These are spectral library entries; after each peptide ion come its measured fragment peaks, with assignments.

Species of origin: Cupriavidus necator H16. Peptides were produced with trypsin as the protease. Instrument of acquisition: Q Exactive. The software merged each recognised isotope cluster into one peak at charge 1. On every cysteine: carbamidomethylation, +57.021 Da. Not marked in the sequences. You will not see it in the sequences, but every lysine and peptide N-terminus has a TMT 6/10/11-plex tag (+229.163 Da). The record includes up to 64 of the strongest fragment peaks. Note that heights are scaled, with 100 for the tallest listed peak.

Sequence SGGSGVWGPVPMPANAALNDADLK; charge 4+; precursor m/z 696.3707
(102.06 12%)
(110.07 10%)
(120.08 11%)
(136.08 12%)
(141.10 8%) <int PA-CO>
(153.10 12%)
(155.08 21%) <int GP>
(159.09 65%) <W immonium>
(169.10 10%) <int PA>
(169.13 40%) <int PV-CO>
(175.12 11%)
(186.09 9%) <int AN>
(187.07 13%) <int DA>
(187.09 6%)
(197.13 9%) <int PV>
(201.11 13%) <int PM-CO>
(226.16 9%)
(228.14 7%) <int LN>
(229.10 13%) <int PM>
(230.08 7%) <int ND>
(230.17 48%) <intact tag>
(252.10 6%)
(254.15 8%) <int GPV>
(257.12 7%) <int ANA>
(270.11 7%)
(283.14 30%) <int PAN>
(354.18 22%) <int PANA>
(376.28 100%) <y1>
(380.19 8%)
(408.19 9%)
(425.22 17%) <int PANAA>
(447.31 53%)
(463.29 8%)
(466.28 10%)
(471.32 11%)
(489.36 59%) <y2>
(518.28 9%) <b4>
(546.38 46%)
(570.38 22%)
(575.30 47%) <b5>
(582.27 12%) <int PMPANA>
(604.39 38%) <y3>
(645.45 41%)
(646.37 40%) <a6>
(674.37 92%) <b6>
(675.42 29%) <y4>
(683.47 24%)
(788.41 12%)
(790.45 18%) <y5>
(797.51 33%)
(832.46 9%) <a7>
(860.45 46%) <b7>
(868.55 45%)
(889.48 7%) <a8>
(904.50 29%) <y6>
(917.47 75%) <b8>
(925.56 13%)
(1017.58 13%) <y7>
(1054.61 28%)
(1088.62 11%) <y8>
(1113.59 20%) <b10>
(1323.71 11%)
(1441.79 11%) <y12>
(1569.86 9%)
Confidence: very high, 99%